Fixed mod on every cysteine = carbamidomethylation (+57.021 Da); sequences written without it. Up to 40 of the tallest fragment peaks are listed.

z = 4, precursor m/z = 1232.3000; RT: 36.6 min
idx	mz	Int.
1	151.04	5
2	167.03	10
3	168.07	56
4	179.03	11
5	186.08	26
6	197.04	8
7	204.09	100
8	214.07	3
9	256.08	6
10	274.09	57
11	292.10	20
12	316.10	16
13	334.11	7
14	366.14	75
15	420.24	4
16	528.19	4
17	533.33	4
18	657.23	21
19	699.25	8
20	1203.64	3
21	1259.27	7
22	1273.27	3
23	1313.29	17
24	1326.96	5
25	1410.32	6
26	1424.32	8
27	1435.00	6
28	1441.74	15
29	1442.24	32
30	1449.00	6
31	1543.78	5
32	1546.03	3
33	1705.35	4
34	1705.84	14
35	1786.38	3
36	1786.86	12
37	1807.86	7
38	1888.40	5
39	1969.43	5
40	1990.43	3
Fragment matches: none made
Rank 1: no peptide assigned
Precursor neutral mass: 4925.171 Da

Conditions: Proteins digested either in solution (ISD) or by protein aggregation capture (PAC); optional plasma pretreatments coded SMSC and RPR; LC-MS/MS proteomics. Recorded for this sample: material: plasma. Digestion: trypsin. Acquired with HCD fragmentation.